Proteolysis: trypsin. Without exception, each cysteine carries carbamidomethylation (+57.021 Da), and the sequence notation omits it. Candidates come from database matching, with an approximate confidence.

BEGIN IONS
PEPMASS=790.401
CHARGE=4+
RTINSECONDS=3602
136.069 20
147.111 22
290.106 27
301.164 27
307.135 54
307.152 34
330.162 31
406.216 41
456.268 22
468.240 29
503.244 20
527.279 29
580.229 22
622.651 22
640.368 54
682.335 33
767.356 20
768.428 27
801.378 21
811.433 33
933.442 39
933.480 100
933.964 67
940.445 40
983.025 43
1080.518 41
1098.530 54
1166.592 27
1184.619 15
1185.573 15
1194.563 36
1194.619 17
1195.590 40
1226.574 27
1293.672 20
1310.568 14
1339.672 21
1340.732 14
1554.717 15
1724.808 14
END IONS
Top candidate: GDKYMATSQVLVPSKDVLQGTEEYLVCK
How sure: 0.90
Elemental formula: C138H224N34O46S2
Theoretical neutral mass: 3157.5675 Da
Observed mass: 3157.575 Da
Matched peaks: y16++ = 933.480 | int PSKDVL = 640.368 | y9+ = 1098.530 | y17++ = 983.025 | y9-H2O+ = 1080.518 | y3+ = 406.216 | y7+ = 940.445 | b11+ = 1194.563 | a11+ = 1166.592 | y10+ = 1226.574 | y16+++ = 622.651 | y1+ = 147.111 | y11+ = 1339.672 | b7+ = 767.356 | b12+ = 1293.672